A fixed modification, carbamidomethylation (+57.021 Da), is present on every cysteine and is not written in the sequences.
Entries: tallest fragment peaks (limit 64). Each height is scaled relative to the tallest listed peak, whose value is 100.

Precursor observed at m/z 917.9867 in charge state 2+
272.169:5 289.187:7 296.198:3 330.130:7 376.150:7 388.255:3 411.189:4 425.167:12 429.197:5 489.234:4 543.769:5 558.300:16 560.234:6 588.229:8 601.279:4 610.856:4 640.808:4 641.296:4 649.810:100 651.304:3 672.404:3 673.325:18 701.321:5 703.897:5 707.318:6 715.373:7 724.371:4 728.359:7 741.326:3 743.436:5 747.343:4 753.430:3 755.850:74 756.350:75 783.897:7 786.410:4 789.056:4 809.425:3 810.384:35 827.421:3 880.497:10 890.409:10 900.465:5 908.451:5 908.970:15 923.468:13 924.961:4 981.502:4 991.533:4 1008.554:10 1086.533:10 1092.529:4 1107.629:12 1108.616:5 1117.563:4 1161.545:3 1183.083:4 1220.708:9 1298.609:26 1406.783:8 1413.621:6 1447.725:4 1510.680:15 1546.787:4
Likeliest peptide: EAEVWLVQHAGQVVAAK
How sure: 90%
Formula: C83H131N23O24 | Error: -8.1 ppm | Cleavages seen: 11 of 16 | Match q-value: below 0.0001 | Source protein: non-specific serine/threonine protein kinase (MXAN_2315, Q1D9Y8) | Location: 26-42 | Species: Myxococcus xanthus | Order not fixed by the main ion series: E1-E3, G11-V13, A16-K17
Fragment annotation:
272.169 5 ?
289.187 7 y3
296.198 3 ?
330.130 7 b3
376.150 7 ?
388.255 3 y4
411.189 4 b4-H2O
425.167 12 ?
429.197 5 b4
489.234 4 ?
543.769 5 ?
558.300 16 ?
560.234 6 ?
588.229 8 ?
601.279 4 ?
610.856 4 y12^2
640.808 4 ?
641.296 4 ?
649.810 100 ?
651.304 3 ?
672.404 3 y7
673.325 18 ?
701.321 5 ?
703.897 5 y13^2
707.318 6 ?
715.373 7 b13-H2O^2
724.371 4 b13^2
728.359 7 b6
741.326 3 ?
743.436 5 y8
747.343 4 ?
753.430 3 y14^2
755.850 74 ?
756.350 75 ?
783.897 7 ?
786.410 4 ?
789.056 4 ?
809.425 3 b15^2
810.384 35 ?
827.421 3 b7
880.497 10 y9
890.409 10 ?
900.465 5 ?
908.451 5 ?
908.970 15 ?
923.468 13 ?
924.961 4 ?
981.502 4 ?
991.533 4 y10-NH3
1008.554 10 y10
1086.533 10 ?
1092.529 4 b9
1107.629 12 y11
1108.616 5 ?
1117.563 4 ?
1161.545 3 ?
1183.083 4 ?
1220.708 9 y12
1298.609 26 ?
1406.783 8 y13
1413.621 6 ?
1447.725 4 b13
1510.680 15 ?
1546.787 4 b14

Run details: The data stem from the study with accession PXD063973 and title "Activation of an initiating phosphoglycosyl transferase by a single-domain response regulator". Sample origin: Myxococcus xanthus DK 1622. Sample conditions: strain: DK1622 background; material: cells. Enzyme: trypsin. Fragmentation: HCD; instrument: Orbitrap Exploris 480.